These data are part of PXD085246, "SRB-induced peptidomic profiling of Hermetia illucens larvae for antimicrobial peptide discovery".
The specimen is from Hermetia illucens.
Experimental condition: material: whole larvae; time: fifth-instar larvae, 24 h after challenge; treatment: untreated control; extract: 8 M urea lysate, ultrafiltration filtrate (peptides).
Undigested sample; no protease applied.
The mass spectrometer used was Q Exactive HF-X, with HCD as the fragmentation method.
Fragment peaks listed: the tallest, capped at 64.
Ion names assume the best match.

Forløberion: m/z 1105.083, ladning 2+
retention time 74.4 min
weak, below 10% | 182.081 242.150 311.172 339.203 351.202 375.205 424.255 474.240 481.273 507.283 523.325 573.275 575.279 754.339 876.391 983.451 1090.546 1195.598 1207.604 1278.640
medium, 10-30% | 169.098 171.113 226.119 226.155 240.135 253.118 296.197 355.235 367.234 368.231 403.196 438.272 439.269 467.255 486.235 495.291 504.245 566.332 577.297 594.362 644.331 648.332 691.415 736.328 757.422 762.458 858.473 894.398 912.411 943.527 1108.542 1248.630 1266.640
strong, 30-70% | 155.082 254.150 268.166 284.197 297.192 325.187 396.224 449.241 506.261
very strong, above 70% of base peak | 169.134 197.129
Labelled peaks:
| m/z | ion |
|---|---|
| 171.113 | b2 |
| 182.081 | y1 |
| 226.119 | internal AGP |
| 240.135 | internal APA |
| 242.150 | internal VAA |
| 253.118 | y2 |
| 254.150 | internal GPV |
| 268.166 | internal APV |
| 284.197 | b3 |
| 296.197 | internal PVV |
| 311.172 | internal APAA |
| 325.187 | internal AGPV |
| 355.235 | b4 |
| 367.234 | internal APVV |
| 403.196 | internal PAAY |
| 438.272 | internal PVVAA |
| 449.241 | y4 |
| 495.291 | internal PVVAAG |
| 504.245 | internal PAAYT |
| 506.261 | y5 |
| 523.325 | b6 |
| 577.297 | y6 |
| 594.362 | b7 |
| 648.332 | y7 |
| 757.422 | b8 |
| 858.473 | b9 |
| 943.527 | y10 |
| 1195.598 | b12 |
| 1248.630 | b13-18 |
| 1266.640 | b13 |
Peptide call: GLIAPAAYTSYSAPVVAAGPVAY
Certainty: secure, 99%
Molecular formula: C104H157N23O30 | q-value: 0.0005 | Neutral mass: 2208.151 Da | Stretches of unproven order: G1-L2, P5-A6, S10-S12, P14-V16, P20-V21